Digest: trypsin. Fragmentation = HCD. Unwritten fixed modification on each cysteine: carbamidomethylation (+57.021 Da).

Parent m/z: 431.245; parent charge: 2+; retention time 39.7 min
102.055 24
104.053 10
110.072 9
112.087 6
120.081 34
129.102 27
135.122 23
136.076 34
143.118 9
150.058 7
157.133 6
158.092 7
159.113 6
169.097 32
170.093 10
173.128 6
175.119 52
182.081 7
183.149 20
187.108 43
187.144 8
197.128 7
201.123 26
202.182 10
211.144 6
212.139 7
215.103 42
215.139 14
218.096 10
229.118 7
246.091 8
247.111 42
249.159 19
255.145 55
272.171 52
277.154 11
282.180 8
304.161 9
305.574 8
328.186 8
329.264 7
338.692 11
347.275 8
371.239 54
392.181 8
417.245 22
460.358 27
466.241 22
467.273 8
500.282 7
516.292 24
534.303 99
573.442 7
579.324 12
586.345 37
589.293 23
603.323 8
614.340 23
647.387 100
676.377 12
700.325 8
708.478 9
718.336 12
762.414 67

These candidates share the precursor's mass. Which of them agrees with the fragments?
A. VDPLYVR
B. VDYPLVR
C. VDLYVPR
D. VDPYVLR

C, VDLYVPR.

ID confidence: 99%
Peak identities:
175.12: y1
272.17: y2
371.24: y3
534.30: y4
647.39: y5
762.41: y6
215.10: b2
328.19: b3
158.09: y1-NH3
255.15: y2-NH3
516.29: y4-H2O
187.11: a2
197.13: int VP
201.12: int DL-CO
229.12: int DL
249.16: int LY-CO
277.15: int LY
392.18: int DLY
112.09: imm R-NH3
136.08: imm Y